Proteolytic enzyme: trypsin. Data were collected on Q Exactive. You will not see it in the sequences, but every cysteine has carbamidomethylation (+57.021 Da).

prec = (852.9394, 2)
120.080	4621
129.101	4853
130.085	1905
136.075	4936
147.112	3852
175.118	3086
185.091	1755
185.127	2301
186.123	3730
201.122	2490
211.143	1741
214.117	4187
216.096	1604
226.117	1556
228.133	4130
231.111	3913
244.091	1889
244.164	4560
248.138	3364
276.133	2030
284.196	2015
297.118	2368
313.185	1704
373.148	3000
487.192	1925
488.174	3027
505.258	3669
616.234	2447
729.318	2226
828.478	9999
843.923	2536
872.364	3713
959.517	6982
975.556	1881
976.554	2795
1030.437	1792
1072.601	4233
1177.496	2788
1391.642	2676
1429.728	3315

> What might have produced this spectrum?
QFNDQLMPLISSSPK (0.90)

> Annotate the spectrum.
imm. F 120.080
y(1)-H2O 129.101
y(1)-NH3 130.085
y(1) 147.112
int(SP) 185.091
int(IS) 201.122
int(PL) 211.143
int(DQ-CO) 216.096
int(DQ) 244.091
y(2) 244.164
a(2) 248.138
b(2) 276.133
y(3)-H2O 313.185
b(3)-NH3 373.148
b(4)-H2O 487.192
b(4)-NH3 488.174
y(5) 505.258
b(5)-NH3 616.234
b(6)-NH3 729.318
y(8) 828.478
prec-H2O²⁺ 843.923
y(9) 959.517
y(10) 1072.601
y(13) 1429.728

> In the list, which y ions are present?
y1, y2, y5, y8, y9, y10 and y13.

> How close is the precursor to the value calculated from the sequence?
The calculated m/z equals 852.9349; accordingly, the error equals +5.3 ppm.

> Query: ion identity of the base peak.
Peak m/z 828.478 -> y(8): the last 8 residues (PLISSSPK), charge 1+.

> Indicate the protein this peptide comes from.
Exocyst complex component 5 (EXOC5, A0A671UQN4), residues 499 to 513.